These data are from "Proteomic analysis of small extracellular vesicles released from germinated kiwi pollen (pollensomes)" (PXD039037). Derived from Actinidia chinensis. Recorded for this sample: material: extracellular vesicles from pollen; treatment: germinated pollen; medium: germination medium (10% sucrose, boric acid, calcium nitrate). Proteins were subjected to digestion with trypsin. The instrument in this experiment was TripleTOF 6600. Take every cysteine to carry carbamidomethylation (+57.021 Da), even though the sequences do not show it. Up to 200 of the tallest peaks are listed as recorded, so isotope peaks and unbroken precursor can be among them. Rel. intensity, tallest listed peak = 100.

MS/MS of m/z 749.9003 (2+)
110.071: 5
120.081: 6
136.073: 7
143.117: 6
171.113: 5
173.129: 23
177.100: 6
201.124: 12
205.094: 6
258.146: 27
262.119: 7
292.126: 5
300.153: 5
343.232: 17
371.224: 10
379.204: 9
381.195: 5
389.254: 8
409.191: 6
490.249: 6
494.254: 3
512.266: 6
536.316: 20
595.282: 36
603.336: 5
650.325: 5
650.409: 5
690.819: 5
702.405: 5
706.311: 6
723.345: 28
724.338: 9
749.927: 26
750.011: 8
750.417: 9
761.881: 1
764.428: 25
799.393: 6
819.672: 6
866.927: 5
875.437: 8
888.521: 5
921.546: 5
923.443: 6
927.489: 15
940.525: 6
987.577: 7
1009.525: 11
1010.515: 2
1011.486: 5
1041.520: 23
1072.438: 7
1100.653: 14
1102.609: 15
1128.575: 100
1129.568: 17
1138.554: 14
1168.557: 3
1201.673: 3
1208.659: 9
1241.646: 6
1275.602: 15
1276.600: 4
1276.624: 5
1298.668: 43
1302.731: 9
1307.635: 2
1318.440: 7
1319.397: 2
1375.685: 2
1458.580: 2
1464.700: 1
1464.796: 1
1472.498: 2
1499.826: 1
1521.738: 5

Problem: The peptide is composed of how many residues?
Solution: Residue count: 13.

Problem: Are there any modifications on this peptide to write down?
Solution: Modifications to report: none.

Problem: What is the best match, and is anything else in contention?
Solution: SIGISNYDIFLTR [very high]

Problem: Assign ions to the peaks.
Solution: 389.254 y3 +LTR, 536.316 y4 +F, 764.428 y6 +DI, 927.489 y7 +Y, 1041.520 y8 +N, 1128.575 y9 +S, 1241.646 y10 +I, 1298.668 y11 +G, 201.124 b2 +SI, 258.146 b3 +G, 371.224 b4 +I, 512.266 y8-H2O^2, 1307.635 b12-NH3, 173.129 a2, 343.232 a4, 143.117 internal-IG-CO, 171.113 internal-IG, 120.081 immonium F, 136.073 immonium Y

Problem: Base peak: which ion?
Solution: m/z 1128.575 = y9; the last 9 residues (SNYDIFLTR), charge 1+.

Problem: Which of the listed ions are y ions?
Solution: y3, y4, y6, y7, y8, y9, y10 and y11.

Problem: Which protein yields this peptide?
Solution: NADP-dependent D-sorbitol-6-phosphate dehydrogenase (CEY00_Acc07290, A0A2R6RBU8), residues 156 to 168 (other genes whose proteins hold it: 1).